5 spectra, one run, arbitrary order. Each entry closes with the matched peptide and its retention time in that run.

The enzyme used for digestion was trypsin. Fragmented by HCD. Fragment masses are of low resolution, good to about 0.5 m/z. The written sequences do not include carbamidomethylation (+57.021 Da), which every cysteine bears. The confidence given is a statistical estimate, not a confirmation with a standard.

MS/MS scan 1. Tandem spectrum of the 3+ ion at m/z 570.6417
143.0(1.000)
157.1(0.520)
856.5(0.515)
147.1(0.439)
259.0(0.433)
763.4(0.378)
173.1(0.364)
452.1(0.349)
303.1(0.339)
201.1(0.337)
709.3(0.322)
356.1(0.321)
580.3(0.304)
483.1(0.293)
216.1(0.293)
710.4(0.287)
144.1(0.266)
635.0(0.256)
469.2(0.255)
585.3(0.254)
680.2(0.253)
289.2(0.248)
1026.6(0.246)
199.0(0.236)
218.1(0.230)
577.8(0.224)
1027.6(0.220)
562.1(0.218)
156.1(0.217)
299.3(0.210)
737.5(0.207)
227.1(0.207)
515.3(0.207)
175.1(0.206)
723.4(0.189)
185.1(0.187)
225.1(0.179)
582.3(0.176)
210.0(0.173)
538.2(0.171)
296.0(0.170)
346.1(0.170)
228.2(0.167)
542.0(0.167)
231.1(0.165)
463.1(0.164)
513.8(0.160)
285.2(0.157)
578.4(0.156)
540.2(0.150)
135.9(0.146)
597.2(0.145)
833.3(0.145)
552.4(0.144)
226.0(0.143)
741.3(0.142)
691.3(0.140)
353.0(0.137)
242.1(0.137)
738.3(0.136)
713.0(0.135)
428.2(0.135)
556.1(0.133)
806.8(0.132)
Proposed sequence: SPEELKGIFEKYAAK [almost certain]
Annotated peaks: y1 147.1, a2 157.1, b2 185.1, y2-NH3 201.1, y2 218.1, y3 289.2, y4 452.1, y9 2+ 513.8, y10 2+ 577.8, y5 580.3, y6 709.3, b7-H2O 723.4, b7 741.3, y13 2+ 763.4, y7 856.5, y9 1026.6
Recorded at 56.4 min

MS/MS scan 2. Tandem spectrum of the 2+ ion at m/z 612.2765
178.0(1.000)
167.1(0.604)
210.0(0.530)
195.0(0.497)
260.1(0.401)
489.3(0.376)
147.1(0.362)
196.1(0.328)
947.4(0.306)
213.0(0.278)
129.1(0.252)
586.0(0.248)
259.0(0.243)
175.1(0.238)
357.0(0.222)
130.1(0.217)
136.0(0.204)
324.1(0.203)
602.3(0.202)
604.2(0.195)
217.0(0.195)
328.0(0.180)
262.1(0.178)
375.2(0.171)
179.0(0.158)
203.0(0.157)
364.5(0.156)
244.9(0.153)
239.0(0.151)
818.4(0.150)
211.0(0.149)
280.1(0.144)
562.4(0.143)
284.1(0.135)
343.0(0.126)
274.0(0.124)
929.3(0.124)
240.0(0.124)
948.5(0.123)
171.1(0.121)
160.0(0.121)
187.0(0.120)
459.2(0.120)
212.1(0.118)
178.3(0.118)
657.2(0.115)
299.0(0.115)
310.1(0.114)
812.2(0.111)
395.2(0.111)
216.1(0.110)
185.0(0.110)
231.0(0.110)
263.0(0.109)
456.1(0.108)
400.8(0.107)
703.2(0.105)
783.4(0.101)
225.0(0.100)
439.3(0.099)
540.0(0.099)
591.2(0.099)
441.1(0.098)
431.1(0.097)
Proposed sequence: EM[+15.9949]EDTLNDLK [almost certain]
Annotated peaks: y1-H2O 129.1, y1 147.1, b2-H2O 259.0, y2 260.1, y3 375.2, y4 489.3, y5 602.3, y7 818.4, y8 947.4, y8 M+1 948.5
Recorded at 34.4 min

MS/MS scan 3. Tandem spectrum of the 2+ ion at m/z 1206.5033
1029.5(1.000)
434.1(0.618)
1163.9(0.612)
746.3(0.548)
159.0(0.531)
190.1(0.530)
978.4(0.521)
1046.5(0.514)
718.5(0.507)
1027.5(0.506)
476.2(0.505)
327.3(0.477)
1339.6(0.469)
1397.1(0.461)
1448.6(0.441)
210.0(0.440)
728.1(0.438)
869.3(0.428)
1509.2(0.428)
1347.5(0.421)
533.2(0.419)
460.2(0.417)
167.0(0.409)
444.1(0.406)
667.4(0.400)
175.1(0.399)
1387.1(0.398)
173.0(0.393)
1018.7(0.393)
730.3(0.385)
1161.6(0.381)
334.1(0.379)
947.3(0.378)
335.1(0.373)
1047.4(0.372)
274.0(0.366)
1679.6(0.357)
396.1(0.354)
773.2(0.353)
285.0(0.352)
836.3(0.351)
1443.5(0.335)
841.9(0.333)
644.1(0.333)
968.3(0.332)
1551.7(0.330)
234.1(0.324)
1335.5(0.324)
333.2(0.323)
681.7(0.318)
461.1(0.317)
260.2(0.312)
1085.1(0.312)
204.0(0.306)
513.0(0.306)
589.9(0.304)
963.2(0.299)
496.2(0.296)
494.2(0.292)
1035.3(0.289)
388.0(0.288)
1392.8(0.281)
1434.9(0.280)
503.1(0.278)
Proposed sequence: GSWGTVCDDSWDVNDANVVCR [almost certain]
Annotated peaks: imm W 159.0, y1 175.1, y2 335.1, b4 388.0, y3 434.1, y4 533.2, y6 718.5, b7-H2O 730.3, y8 947.3, b9 978.4, y9 1046.5, y9 M+1 1047.4, y10 1161.6, y11 1347.5
Recorded at 61.1 min

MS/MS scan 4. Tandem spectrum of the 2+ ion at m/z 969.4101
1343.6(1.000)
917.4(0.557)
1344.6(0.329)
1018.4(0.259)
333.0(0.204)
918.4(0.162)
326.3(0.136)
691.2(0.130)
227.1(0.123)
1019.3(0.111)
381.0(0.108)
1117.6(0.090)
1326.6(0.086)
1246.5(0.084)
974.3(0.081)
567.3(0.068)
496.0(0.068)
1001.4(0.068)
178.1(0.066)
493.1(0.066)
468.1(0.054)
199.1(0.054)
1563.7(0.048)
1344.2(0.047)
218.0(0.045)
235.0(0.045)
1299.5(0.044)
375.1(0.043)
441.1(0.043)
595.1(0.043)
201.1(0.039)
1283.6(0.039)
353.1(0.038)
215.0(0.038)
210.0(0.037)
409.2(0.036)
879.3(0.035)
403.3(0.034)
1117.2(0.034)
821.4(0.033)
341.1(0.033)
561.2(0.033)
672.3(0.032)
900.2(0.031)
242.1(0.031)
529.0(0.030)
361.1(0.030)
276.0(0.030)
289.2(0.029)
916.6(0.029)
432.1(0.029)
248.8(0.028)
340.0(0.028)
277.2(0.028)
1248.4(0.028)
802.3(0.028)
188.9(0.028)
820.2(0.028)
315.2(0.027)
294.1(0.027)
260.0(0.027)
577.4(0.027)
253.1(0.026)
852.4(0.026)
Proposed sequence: VDCGYPEVTPEQCNNR [almost certain]
Annotated peaks: b2 215.0, y2 289.2, b3 375.1, b4 432.1, a5 567.3, b5 595.1, y11 2+ 672.3, y5 691.2, y6-H2O 802.3, y6 820.2, b7 821.4, y7 917.4, y7 M+1 918.4, y8-NH3 1001.4, y8 1018.4, y8 M+1 1019.3, y9 1117.6, y10 1246.5, y11-NH3 1326.6, y11 1343.6, y13 1563.7
Recorded at 35.5 min

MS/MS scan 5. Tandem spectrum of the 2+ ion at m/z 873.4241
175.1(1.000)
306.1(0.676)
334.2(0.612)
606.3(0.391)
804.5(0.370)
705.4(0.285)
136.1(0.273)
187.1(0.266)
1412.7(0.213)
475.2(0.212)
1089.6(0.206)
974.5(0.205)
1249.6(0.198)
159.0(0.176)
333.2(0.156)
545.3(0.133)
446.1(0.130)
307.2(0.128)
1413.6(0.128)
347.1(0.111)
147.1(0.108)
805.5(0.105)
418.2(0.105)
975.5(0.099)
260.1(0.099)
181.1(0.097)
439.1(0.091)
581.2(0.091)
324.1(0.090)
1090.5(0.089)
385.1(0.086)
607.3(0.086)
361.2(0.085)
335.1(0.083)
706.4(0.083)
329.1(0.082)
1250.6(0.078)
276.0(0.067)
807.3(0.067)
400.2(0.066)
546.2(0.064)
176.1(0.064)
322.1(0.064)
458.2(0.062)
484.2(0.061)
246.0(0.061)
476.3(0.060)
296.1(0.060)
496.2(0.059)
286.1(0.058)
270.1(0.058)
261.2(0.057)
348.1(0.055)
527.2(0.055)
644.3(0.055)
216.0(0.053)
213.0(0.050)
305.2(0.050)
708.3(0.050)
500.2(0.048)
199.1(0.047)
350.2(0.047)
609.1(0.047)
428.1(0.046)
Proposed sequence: FWYCDGIVVMNTLK [almost certain]
Annotated peaks: imm Y 136.1, y1 147.1, imm W 159.0, y2 260.1, a2 306.1, b2 334.2, y3 361.2, y4-NH3 458.2, y4 475.2, y4 M+1 476.3, y10 2+ 545.3, y5 606.3, y5 M+1 607.3, y6 705.4, y6 M+1 706.4, y7 804.5, y7 M+1 805.5, y9 974.5, y9 M+1 975.5, y10 1089.6, y10 M+1 1090.5, y11 1249.6, y11 M+1 1250.6, y12 1412.7, y12 M+1 1413.6
Recorded at 76.7 min